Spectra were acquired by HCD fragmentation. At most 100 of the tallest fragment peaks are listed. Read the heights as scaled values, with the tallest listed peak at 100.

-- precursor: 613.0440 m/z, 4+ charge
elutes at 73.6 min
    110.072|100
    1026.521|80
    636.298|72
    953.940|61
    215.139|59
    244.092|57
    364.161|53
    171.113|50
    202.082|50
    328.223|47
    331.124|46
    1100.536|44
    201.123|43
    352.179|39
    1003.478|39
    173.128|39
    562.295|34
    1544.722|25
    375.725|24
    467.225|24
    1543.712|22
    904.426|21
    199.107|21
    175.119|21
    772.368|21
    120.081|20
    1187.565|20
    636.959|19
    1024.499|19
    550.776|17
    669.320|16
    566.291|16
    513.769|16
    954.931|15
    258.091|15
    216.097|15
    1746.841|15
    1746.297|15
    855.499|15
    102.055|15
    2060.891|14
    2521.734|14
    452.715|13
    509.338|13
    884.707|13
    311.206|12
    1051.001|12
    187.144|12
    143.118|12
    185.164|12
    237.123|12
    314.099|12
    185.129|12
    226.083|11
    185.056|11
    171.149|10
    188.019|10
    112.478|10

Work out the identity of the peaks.
175.119  y1+
467.225  y3+
566.291  y4+
352.179  y5++
904.426  y7+
452.715  y7++
1100.536  y9+
550.776  y9++
1187.565  y10+
1543.712  y13+
772.368  y13++
953.940  y16++
636.298  y16+++
669.320  y17+++
201.123  b2+
1003.478  b9+
173.128  a2+
202.082  SN internal
216.097  NE-CO internal
226.083  NE-H2O internal
244.092  NE internal
258.091  PC(cam) internal
331.124  SNE internal
364.161  PEH internal
102.055  immonium E
110.072  immonium H
1544.722  y13+ 13C

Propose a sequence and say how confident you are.
ISNEVPEHPC(cam)VSPVSNHVYER (99%)

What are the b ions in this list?
b2 and b9.

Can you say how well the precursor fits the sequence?
With a calculated m/z of 613.0446, the error comes to -0.9 ppm.